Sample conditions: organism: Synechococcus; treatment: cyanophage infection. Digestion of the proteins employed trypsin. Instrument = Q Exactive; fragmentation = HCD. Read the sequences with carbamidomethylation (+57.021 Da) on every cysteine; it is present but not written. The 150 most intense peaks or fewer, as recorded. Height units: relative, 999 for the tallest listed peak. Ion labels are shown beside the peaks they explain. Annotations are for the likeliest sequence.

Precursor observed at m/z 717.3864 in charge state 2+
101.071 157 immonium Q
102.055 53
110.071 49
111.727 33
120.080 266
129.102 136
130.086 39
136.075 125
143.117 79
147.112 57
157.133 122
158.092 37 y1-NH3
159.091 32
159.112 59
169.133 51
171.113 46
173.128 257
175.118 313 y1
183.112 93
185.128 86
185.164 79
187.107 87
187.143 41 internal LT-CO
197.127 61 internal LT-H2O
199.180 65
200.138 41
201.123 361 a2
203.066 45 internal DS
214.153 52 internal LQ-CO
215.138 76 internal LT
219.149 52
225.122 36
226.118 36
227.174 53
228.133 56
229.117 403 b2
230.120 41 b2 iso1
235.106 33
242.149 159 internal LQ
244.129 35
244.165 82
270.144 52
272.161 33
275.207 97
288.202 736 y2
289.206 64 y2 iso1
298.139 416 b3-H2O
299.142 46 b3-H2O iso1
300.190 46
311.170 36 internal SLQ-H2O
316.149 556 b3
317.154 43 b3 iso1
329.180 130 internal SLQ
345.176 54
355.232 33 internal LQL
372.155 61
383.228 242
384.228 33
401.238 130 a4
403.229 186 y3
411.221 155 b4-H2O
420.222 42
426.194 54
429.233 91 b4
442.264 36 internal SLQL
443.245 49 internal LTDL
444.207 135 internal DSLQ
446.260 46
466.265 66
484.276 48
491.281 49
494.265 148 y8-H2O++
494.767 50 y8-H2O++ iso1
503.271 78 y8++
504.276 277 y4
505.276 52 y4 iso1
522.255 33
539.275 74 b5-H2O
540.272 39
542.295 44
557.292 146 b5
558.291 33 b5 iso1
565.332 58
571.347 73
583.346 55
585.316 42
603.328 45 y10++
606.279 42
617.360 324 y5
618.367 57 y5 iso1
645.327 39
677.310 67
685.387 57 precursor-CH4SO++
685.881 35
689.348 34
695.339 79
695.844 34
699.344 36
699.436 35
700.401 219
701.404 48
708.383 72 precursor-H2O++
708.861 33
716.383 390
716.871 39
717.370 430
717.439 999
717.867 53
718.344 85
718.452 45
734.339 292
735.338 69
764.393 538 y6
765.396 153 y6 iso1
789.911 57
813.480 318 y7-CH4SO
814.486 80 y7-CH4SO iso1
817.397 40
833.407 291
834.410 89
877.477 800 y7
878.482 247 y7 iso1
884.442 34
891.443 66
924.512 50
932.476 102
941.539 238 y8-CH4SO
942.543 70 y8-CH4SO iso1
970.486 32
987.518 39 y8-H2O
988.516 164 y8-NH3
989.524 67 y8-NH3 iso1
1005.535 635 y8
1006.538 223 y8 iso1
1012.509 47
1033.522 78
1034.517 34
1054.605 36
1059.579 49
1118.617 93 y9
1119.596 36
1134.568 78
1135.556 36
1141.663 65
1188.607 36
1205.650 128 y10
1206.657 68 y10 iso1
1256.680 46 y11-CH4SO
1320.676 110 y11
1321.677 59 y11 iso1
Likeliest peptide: IDSLQLM[+15.9949]LTDLR, probability 0.99
Chemical formula: C61H108N16O21S
Theoretical neutral mass: 1432.7596 Da
Precursor mass error: -0.9 ppm
Backbone bonds with an ion: 11 of 11
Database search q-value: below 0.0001